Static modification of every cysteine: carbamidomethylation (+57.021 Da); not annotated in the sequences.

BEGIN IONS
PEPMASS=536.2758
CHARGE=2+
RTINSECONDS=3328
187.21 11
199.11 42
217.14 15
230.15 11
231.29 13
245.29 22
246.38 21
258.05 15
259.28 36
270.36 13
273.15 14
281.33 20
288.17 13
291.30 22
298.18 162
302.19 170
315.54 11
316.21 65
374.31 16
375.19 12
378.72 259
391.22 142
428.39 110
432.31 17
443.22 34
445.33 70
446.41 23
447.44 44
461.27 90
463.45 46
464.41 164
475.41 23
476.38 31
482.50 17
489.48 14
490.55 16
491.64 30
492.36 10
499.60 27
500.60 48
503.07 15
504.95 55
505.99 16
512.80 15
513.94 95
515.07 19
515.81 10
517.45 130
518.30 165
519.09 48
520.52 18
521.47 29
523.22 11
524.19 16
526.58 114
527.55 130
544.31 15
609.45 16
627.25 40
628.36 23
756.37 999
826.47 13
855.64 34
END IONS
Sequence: DTVPDVAQAR
How sure: 99%
Chemical formula: C44H74N14O17
Precursor error: +1.3 ppm
Bonds covered: 3 of 9
Protein: ADP-ribosylation factor guanine nucleotide-exchange factor SEC7 (SEC7, P11075)
Location: 1204-1213
Neutral mass: 1070.537 Da
Order not fixed by the main ion series: D1-T2, P4-V6, A7-R10
Assigned peaks:
* 445.33 = y4
* 756.37 = y7
* 378.72 = y7^2
* 855.64 = y8
* 316.21 = b3
* 627.25 = b6
* 199.11 = b2-H2O
* 298.18 = b3-H2O
* 428.39 = y8^2 or y4-NH3
* 527.55 = precursor-H2O^2
* 446.41 = y4 isotope

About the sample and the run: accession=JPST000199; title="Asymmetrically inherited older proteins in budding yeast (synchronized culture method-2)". Species sampled: Saccharomyces cerevisiae. The study seeks yeast proteins whose older copies are preferentially retained by mother cells at division, which may contribute to replicative aging. Virgin G1 cells were grown through one synchronized cycle while newly synthesized proteins were labelled with stable-isotope amino acids; mother and daughter cells were then separated and their proteomes analysed in three datasets, each fractionated. Conditions of this sample: run type: fraction series; material: mother cells; time: one synchronized cell cycle from virgin G1 cells; fraction: 1. Proteins were digested with trypsin. Acquisition was done on LTQ Orbitrap. Fragment tolerance: 0.5 m/z.